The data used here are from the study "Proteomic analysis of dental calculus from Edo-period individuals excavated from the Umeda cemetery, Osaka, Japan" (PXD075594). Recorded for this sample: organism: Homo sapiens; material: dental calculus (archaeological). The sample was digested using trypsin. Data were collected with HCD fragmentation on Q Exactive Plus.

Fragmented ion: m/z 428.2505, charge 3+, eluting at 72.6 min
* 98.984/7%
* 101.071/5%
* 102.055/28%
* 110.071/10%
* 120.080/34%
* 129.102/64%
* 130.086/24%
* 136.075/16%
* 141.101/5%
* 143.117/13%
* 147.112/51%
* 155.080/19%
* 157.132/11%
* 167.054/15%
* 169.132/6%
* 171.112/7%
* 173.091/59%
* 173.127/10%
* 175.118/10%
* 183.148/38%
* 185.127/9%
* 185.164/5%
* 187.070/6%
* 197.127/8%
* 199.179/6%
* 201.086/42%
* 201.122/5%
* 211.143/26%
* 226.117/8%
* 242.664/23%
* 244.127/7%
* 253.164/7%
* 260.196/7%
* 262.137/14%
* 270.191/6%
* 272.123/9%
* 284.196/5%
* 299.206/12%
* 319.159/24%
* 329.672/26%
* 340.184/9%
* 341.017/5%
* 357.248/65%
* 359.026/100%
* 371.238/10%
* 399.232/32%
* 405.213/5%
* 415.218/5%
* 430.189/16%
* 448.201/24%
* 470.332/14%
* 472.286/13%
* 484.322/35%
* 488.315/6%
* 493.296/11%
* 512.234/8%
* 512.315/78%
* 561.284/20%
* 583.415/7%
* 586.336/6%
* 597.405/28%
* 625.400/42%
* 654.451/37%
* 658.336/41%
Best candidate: LREIIPLEGN(+0.98)K - secure
Modified residues: deamidation on N10 | Explained intensity: 45% | Bonds covered: 9 of 10 | Order taken from the database: L1-R2
Fragment assignments:
* 98.984/7% [unassigned]
* 101.071/5% [unassigned]
* 102.055/28% [imm. E]
* 110.071/10% [unassigned]
* 120.080/34% [unassigned]
* 129.102/64% [y1-18]
* 130.086/24% [y1-17]
* 136.075/16% [unassigned]
* 141.101/5% [unassigned]
* 143.117/13% [unassigned]
* 147.112/51% [y1]
* 155.080/19% [unassigned]
* 157.132/11% [unassigned]
* 167.054/15% [unassigned]
* 169.132/6% [unassigned]
* 171.112/7% [unassigned]
* 173.091/59% [unassigned]
* 173.127/10% [unassigned]
* 175.118/10% [unassigned]
* 183.148/38% [unassigned]
* 185.127/9% [unassigned]
* 185.164/5% [unassigned]
* 187.070/6% [unassigned]
* 197.127/8% [unassigned]
* 199.179/6% [unassigned]
* 201.086/42% [unassigned]
* 201.122/5% [unassigned]
* 211.143/26% [unassigned]
* 226.117/8% [unassigned]
* 242.664/23% [unassigned]
* 244.127/7% [y2-18]
* 253.164/7% [b2-17]
* 260.196/7% [unassigned]
* 262.137/14% [y2]
* 270.191/6% [b2]
* 272.123/9% [unassigned]
* 284.196/5% [unassigned]
* 299.206/12% [unassigned]
* 319.159/24% [y3]
* 329.672/26% [y6(2+)]
* 340.184/9% [int. PLE]
* 341.017/5% [unassigned]
* 357.248/65% [unassigned]
* 359.026/100% [unassigned]
* 371.238/10% [a3]
* 399.232/32% [b3]
* 405.213/5% [unassigned]
* 415.218/5% [unassigned]
* 430.189/16% [y4-18]
* 448.201/24% [y4]
* 470.332/14% [unassigned]
* 472.286/13% [unassigned]
* 484.322/35% [a4]
* 488.315/6% [unassigned]
* 493.296/11% [unassigned]
* 512.234/8% [int. PLEGN(+0.98)]
* 512.315/78% [b4]
* 561.284/20% [y5]
* 583.415/7% [unassigned]
* 586.336/6% [unassigned]
* 597.405/28% [a5]
* 625.400/42% [b5]
* 654.451/37% [unassigned]
* 658.336/41% [y6]